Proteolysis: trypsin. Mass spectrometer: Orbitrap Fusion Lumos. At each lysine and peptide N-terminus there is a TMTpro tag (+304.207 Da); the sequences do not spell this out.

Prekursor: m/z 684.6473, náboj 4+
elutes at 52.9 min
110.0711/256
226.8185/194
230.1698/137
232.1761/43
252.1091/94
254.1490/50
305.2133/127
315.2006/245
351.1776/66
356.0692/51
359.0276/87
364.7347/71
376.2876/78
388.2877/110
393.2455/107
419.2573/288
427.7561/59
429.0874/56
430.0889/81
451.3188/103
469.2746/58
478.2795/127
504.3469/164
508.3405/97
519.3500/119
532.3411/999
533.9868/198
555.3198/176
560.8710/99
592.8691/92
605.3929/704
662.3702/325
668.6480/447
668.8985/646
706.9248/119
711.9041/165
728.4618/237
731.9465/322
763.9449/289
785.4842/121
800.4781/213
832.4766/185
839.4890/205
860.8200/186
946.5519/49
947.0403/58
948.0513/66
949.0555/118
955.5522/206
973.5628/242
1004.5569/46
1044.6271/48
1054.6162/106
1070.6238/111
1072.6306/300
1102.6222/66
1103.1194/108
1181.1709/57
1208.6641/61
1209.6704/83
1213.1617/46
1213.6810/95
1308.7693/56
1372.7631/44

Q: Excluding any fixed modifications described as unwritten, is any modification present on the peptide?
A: Yes, report oxidation on M13.

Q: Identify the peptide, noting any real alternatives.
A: NIPVGSTVHNVEM(+15.99)KPGK (secure)

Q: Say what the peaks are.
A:
- 532.3411: b2
- 605.3929: y3
- 668.8985: p-CH4SO⁴⁺ isotope
- 668.6480: p-CH4SO⁴⁺
- 662.3702: b10²⁺
- 731.9465: y8-CH4SO²⁺
- 1072.6306: b8
- 763.9449: y8²⁺
- 419.2573: b1
- 110.0711: Imm-H
- 973.5628: b7
- 728.4618: b4
- 800.4781: y9-CH4SO²⁺
- 955.5522: b7-H2O
- 832.4766: y9²⁺
- 555.3198: y9³⁺
- 711.9041: b11²⁺
- 504.3469: a2
- 305.2133: cleaved tag
- 785.4842: b5
- 519.3500: y4²⁺
- 706.9248: y7²⁺
- 1070.6238: y15-CH4SO²⁺
- 1103.1194: y15²⁺ isotope
- 1054.6162: b8-H2O
- 451.3188: y1
- 560.8710: y5-CH4SO²⁺
- 508.3405: y2
- 252.1091: internal HN
- 592.8691: y5²⁺
- 351.1776: internal VHN
- 1102.6222: y15²⁺
- 254.1490: internal PVG
- 1004.5569: y13²⁺

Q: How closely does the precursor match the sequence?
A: Referenced to the computed m/z of 684.6478, the error is -0.8 ppm.

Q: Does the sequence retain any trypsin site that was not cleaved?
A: Zero.

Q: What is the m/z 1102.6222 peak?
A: The identity of the m/z 1102.6222 peak is y15²⁺: the last 15 residues (PVGSTVHNVEMKPGK), charge 2+.